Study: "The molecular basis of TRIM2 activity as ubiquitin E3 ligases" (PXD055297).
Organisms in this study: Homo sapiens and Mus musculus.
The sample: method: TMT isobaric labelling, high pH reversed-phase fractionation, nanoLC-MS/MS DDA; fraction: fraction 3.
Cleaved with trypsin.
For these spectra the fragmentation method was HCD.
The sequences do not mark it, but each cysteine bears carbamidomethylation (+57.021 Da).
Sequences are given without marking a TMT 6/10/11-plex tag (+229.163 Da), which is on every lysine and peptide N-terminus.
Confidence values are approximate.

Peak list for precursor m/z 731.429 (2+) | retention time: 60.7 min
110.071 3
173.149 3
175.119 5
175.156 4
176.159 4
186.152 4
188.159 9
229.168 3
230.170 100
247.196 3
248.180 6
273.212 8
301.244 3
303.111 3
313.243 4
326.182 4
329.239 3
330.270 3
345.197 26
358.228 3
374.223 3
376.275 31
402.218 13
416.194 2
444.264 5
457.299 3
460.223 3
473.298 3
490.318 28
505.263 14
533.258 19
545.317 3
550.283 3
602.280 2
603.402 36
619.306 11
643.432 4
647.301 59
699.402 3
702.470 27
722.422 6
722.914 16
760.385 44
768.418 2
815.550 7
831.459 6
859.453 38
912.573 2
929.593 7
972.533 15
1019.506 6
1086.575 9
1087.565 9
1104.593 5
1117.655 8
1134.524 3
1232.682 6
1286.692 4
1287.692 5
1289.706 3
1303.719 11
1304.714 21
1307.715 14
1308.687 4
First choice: DGMNIVLNK, 0.99
Monoisotopic mass: 1460.8427 Da
Explained intensity: 74%
Cleavages seen: 8 of 8
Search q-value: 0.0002
Matched peaks: y1+ +K = 376.28, y2+ +N = 490.32, y3+ +L = 603.40, y4+ +V = 702.47, y5+ +I = 815.55, y6+ +N = 929.59, y8+ +GM = 1117.66, b1+ +D = 345.20, b2+ +G = 402.22, b3+ +M = 533.26, b4+ +N = 647.30, b5+ +I = 760.39, b6+ +V = 859.45, b7+ +L = 972.53, b8+ +N = 1086.58, y6-NH3+ = 912.57, a2+ = 374.22, a3+ = 505.26, a4+ = 619.31, a6+ = 831.46, p-H2O++ = 722.42, p-NH3++ = 722.91, internal GMN = 303.11, internal GMNI = 416.19, cleaved tag = 230.17